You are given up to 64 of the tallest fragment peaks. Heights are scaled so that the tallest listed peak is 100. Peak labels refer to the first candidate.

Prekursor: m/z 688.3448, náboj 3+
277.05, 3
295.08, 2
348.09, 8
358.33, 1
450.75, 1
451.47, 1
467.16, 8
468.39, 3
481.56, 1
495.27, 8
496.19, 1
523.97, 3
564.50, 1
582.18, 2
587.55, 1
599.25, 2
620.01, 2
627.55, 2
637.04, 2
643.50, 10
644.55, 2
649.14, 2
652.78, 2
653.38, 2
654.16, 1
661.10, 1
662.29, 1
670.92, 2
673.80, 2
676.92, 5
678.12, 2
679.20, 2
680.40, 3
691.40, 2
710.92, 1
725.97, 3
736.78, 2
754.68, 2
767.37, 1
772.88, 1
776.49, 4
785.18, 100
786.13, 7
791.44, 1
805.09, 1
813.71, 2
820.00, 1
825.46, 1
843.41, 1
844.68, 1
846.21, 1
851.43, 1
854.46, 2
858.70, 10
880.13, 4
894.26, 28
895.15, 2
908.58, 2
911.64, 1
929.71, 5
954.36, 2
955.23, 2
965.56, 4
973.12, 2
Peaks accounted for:
ion	m/z
y(12)^2+	643.50
y(15)^2+	785.18
y(16)^2+	858.70
y(17)^2+	894.26
b(2)	277.05
b(3)	348.09
b(4)	495.27
b(6)	691.40
b(11)^2+	620.01
a(4)	467.16
b(4) isotope	496.19
Leading candidate: FEAFPVSPPEHIAAAHIET
Probability correct: 99%
Modifications: none; Monoisotopic mass: 2062.0160 Da; Error: -1.7 ppm; Cleavages seen: 6 of 18; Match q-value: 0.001; Order not fixed by the main ion series: F1-E2, P5-V6, P8-H11, I12-T19

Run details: The sample analysed here came from Oncorhynchus mykiss. Sample details: material: egg; extract: 1% SDS lysate, in-gel trypsin digest. Digestion was done with trypsin. Run on LTQ Orbitrap Elite, fragmented with CID. Fragment m/z values are accurate only to about 0.5.